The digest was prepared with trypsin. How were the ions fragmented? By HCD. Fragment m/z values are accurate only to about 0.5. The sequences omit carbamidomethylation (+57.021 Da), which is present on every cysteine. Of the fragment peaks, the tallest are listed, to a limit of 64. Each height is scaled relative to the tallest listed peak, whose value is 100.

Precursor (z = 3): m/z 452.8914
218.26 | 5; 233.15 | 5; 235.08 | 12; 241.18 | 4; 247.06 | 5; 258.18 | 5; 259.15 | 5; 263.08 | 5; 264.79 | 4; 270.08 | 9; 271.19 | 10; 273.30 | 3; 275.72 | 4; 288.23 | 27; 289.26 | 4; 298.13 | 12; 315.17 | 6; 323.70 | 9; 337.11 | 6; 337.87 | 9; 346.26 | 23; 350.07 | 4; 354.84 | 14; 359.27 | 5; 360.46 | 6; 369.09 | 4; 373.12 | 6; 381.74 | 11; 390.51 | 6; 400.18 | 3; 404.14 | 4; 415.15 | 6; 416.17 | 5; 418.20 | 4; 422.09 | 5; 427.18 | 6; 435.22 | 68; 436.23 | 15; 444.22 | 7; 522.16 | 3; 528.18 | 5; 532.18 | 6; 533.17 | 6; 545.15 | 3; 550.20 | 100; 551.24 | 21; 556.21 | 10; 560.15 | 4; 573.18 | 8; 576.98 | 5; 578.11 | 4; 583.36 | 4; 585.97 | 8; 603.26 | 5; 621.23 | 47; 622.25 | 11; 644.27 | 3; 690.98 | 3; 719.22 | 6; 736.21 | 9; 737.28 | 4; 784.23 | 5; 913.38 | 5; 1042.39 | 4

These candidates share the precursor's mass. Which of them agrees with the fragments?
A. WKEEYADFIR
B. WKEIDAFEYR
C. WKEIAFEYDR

Candidate A, WKEEYADFIR. Matched fragment ions of the b and y series: 17 for A, 8 for B and 6 for C.

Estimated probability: 99%
Fragment ions: 288.23 is y(2), 435.22 is y(3), 550.20 is y(4), 621.23 is y(5), 784.23 is y(6), 913.38 is y(7), 1042.39 is y(8), 585.97 is y(9)(2+), 315.17 is b(2), 444.22 is b(3), 573.18 is b(4), 736.21 is b(5), 404.14 is b(6)(2+), 270.08 is y(2)-H2O, 271.19 is y(2)-NH3, 418.20 is y(3)-NH3, 532.18 is y(4)-H2O, 603.26 is y(5)-H2O, 298.13 is b(2)-NH3, 556.21 is b(4)-NH3, 436.23 is y(3)+i, 551.24 is y(4)+i, 622.25 is y(5)+i, 737.28 is b(5)+i